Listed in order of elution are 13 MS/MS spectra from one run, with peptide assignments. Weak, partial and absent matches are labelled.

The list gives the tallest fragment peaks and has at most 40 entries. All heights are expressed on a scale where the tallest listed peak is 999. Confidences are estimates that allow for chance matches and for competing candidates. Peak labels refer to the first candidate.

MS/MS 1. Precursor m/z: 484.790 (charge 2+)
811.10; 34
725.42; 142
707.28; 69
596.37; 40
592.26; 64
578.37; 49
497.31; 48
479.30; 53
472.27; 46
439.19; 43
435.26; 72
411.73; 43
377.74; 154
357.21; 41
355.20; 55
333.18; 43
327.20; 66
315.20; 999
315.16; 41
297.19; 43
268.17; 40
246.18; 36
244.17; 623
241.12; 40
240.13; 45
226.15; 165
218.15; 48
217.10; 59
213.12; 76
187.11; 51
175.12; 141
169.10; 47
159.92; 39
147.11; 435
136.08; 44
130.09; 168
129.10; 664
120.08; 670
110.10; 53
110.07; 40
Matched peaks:
  147.11 y1
  244.17 y2
  472.27 y4
  241.12 b2
  497.31 b4
  596.37 b5
  725.42 b6
  411.73 b7++
  129.10 y1-H2O
  130.09 y1-NH3
  226.15 y2-H2O
  355.20 y3-H2O
  479.30 b4-H2O
  578.37 b5-H2O
  213.12 a2
  357.21 internal-KVE
Likeliest peptide: [Delta:H(2)C(2)]-VDKKVEPK (confidence 40%); or anything else (confidence 60%)

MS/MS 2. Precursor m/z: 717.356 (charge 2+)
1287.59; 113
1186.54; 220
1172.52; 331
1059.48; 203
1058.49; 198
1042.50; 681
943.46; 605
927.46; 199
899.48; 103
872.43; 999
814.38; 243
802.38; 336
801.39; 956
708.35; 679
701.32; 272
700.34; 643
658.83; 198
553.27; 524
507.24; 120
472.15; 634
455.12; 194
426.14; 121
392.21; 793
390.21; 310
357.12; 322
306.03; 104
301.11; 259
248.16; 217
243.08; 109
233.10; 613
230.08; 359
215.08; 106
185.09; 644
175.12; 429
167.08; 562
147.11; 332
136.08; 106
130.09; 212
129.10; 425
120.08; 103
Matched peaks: none
Likeliest peptide: no reliable match

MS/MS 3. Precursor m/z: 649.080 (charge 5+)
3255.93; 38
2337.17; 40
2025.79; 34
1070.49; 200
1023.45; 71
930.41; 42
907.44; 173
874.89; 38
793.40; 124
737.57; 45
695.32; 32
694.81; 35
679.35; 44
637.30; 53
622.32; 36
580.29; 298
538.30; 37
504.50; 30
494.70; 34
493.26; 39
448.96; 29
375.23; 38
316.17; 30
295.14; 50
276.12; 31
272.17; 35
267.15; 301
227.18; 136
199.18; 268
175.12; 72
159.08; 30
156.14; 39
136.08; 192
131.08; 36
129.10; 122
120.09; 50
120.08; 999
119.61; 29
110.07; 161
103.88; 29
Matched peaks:
  175.12 y1
  375.23 y3
  538.30 y4
  1023.45 y8
  637.30 y10++
  694.81 y11++
  874.89 y14++
  295.14 b2
  267.15 a2
  131.08 internal-AS-CO
  159.08 internal-AS
  110.07 imm(H)
  120.08 imm(F)
  136.08 imm(Y)
Likeliest peptide: FFASSSLHHTSEC[Carbamidomethyl]TQMDHLGC[Carbamidomethyl]MHYTVR selected as M+2 (confidence 85%); or anything else (confidence 15%)
Matched intensity: 51%
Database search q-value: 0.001

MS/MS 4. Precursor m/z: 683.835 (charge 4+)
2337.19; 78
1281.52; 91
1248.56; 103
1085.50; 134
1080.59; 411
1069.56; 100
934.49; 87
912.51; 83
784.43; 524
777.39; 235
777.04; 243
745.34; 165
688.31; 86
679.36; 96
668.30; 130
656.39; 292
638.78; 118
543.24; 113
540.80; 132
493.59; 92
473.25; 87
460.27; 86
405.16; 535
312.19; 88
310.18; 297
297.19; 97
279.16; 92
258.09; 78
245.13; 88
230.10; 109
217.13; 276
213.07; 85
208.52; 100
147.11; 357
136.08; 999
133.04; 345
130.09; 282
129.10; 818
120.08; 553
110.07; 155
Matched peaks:
  147.11 y1
  310.18 y2
  473.25 y3
  784.43 y6
  912.51 y7
  1080.59 y9
  540.80 y9++
  679.36 y11++
  258.09 b2
  405.16 b3
  745.34 b6
  638.78 b11++
  688.31 b12++
  129.10 y1-H2O
  130.09 y1-NH3
  133.04 a1
  230.10 a2
  217.13 internal-PF-CO
  245.13 internal-PF
  297.19 internal-PAK
  312.19 internal-PTL
  668.30 internal-PSRPDN[Deamidated]
  120.08 imm(F)
  136.08 imm(Y)
Likeliest peptide: C[Carbamidomethyl]PFPSRPDN[Deamidated]GFVNYPAKPTLYYK (confidence 90%)
Matched intensity: 76%

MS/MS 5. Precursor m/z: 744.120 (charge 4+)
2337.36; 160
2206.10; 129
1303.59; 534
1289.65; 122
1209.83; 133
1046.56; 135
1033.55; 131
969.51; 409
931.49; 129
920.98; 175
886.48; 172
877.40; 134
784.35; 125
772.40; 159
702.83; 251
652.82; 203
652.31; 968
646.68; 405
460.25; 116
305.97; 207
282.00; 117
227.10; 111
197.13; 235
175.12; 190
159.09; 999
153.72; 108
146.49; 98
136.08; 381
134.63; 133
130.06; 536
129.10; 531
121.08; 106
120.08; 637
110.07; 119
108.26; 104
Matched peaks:
  175.12 y1
  460.25 y4
  931.49 y8
  1303.59 y11
  652.31 y11++
  702.83 y12++
  784.35 y13++
  877.40 y15++
  886.48 b9
  1033.55 b10
  1289.65 b12-NH3
  120.08 imm(F)
  136.08 imm(Y)
  159.09 imm(W)
  121.08 imm(F) iso1
Likeliest peptide: LRAGFVGGQFWSVYTPC[Carbamidomethyl]DTQNKDAVR selected as M+1 (confidence 90%)
Matched intensity: 54%
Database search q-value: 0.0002

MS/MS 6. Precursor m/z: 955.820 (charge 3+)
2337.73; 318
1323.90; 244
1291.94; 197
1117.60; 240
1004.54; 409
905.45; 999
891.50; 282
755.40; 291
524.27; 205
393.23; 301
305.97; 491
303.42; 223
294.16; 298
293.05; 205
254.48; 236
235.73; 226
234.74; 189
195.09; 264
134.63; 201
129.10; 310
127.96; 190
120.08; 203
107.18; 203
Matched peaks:
  905.45 y10
  1004.54 y11
  1117.60 y12
  195.09 b2
  294.16 b3
  393.23 b4
  524.27 b5
  120.08 imm(F)
Likeliest peptide: HGVVMPDANKENTLNQLVGAAFGAAGQR (confidence 90%)
Matched intensity: 43%
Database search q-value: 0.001
Cleavage: one end was not made by the enzyme

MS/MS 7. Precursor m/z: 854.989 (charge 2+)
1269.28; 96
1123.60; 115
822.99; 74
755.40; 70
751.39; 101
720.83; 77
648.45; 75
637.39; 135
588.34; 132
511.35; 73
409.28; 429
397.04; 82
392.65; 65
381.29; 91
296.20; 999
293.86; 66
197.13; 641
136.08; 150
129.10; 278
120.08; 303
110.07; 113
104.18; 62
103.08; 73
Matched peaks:
  751.39 y7
  197.13 b2
  296.20 b3
  409.28 b4
  637.39 b6
  129.10 y1-H2O
  588.34 y6-CH4SO
  381.29 a4
  822.99 precursor-CH4SO++
  110.07 imm(H)
Likeliest peptide: [Delta:H(2)C(2)]-LGVLIDLAHVSVATM[Oxidation]K (confidence 40%); or anything else (confidence 60%)

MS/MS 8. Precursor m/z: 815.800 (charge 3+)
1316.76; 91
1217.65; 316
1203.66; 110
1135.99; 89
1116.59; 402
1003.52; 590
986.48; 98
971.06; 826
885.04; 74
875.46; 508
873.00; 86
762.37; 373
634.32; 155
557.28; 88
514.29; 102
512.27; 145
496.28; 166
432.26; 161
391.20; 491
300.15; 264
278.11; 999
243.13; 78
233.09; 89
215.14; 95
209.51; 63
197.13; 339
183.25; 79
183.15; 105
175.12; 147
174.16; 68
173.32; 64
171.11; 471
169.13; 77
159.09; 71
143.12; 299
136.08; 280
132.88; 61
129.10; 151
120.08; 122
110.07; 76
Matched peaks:
  175.12 y1
  1203.66 y10
  1316.76 y11
  873.00 y15++
  971.06 y17++
  278.11 b2
  391.20 b3
  512.27 internal-PVLSD
  136.08 imm(Y)
Likeliest peptide: YNIIPVLSDILQESVKEKVTR selected as M+1 (confidence 90%)
Matched intensity: 36%
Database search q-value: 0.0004

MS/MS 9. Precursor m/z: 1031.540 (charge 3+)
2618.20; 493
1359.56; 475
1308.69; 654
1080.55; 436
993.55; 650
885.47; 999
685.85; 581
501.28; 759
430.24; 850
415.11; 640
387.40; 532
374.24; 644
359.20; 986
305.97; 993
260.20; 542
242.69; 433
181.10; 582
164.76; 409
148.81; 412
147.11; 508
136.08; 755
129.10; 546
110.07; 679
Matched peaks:
  359.20 y3
  430.24 y4
  501.28 y5
  885.47 y9
  993.55 b9
  1308.69 b12
  136.08 imm(Y)
Likeliest peptide: LRATFAGLYSLDVGEEGDQAIAEALAAPSR selected as M+1 (confidence 60%); or anything else (confidence 40%)

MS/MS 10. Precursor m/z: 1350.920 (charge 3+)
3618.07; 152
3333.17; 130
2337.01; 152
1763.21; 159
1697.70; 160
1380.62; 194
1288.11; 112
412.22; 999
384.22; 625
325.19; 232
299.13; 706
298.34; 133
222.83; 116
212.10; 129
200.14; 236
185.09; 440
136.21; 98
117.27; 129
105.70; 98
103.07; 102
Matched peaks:
  1697.70 y29++
  1763.21 y30++
  185.09 b2
  299.13 b3
  412.22 b4
  384.22 a4
  212.10 internal-PN
  325.19 internal-PNI
Likeliest peptide: SPNIIMSDADM[Oxidation]DWAVEQAHFALFFNQGQC[Carbamidomethyl]C[Carbamidomethyl]C[Carbamidomethyl]AGSR selected as M+1 (confidence 45%); or SPNIIMSDADMDW[Oxidation]AVEQAHFALFFNQGQC[Carbamidomethyl]C[Carbamidomethyl]C[Carbamidomethyl]AGSR selected as M+1 (confidence 10%); or anything else (confidence 45%)

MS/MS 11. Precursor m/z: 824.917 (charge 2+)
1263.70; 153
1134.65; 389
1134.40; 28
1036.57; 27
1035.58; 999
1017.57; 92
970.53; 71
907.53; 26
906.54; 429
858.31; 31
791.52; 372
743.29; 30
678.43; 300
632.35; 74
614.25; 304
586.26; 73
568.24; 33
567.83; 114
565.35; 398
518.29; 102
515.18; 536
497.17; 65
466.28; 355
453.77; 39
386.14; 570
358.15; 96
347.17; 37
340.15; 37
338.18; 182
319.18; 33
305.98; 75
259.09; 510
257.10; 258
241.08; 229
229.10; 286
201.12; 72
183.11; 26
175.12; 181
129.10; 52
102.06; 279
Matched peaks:
  175.12 y1
  338.18 y2
  466.28 y3
  565.35 y4
  678.43 y5
  791.52 y6
  906.54 y7
  453.77 y7++
  1035.58 y8
  518.29 y8++
  1134.65 y9
  567.83 y9++
  1263.70 y10
  632.35 y10++
  257.10 b2
  386.14 b3
  515.18 b4
  614.25 b5
  743.29 b6
  858.31 b7
  1017.57 y8-H2O
  497.17 b4-H2O
  229.10 a2
  241.08 internal-EE-H2O
  259.09 internal-EE
  102.06 imm(E)
Likeliest peptide: C[Pyro-carbamidomethyl]LEEVEDLIVKYR (confidence 75%); or anything else (confidence 25%)

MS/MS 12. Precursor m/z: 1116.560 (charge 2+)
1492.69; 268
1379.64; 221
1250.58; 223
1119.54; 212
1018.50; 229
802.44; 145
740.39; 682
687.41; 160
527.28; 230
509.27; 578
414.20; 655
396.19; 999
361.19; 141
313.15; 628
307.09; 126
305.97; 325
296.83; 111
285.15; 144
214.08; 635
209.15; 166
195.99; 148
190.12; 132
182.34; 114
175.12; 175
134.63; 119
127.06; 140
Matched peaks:
  687.41 y6
  802.44 y7
  1018.50 y9
  1119.54 y10
  1250.58 y11
  1379.64 y12
  1492.69 y13
  214.08 b3
  313.15 b4
  414.20 b5
  527.28 b6
  740.39 b8
  396.19 b5-H2O
  509.27 b6-H2O
  285.15 a4
Likeliest peptide: [Formyl]-GAGVTLNVLEMTSEDLENALK (confidence 90%)
Matched intensity: 78%
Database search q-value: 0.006

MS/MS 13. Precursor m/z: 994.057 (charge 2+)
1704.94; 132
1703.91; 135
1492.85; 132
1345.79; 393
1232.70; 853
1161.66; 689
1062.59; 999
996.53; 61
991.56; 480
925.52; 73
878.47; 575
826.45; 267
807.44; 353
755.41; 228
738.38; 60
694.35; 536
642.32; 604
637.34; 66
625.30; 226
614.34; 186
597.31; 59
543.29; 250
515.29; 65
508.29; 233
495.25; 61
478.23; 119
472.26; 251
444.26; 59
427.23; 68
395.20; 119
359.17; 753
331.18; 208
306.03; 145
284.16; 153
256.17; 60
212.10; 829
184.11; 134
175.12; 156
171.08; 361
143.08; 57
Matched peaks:
  175.12 y1
  395.20 y3
  508.29 y4
  637.34 y5
  694.35 y6
  807.44 y7
  878.47 y8
  991.56 y9
  1062.59 y10
  1161.66 y11
  1232.70 y12
  1345.79 y13
  1492.85 y14
  171.08 b2
  284.16 b3
  495.25 b5
  642.32 b6
  755.41 b7
  826.45 b8
  925.52 b9
  478.23 b5-NH3
  625.30 b6-NH3
  738.38 b7-NH3
  143.08 a2
  256.17 a3
  184.11 internal-PN-CO
  212.10 internal-PN
  359.17 internal-PNF
  472.26 internal-LPNF
  543.29 internal-PNFLA
Likeliest peptide: [Delta:H(2)C(2)]-SGLPNFLAVALALGELGYR (confidence 40%); or anything else (confidence 60%)

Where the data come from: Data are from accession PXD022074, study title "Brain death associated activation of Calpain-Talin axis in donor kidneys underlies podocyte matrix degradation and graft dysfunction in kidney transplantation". The material is from Homo sapiens. Protease for the digest: trypsin. Instrument used: Q Exactive HF.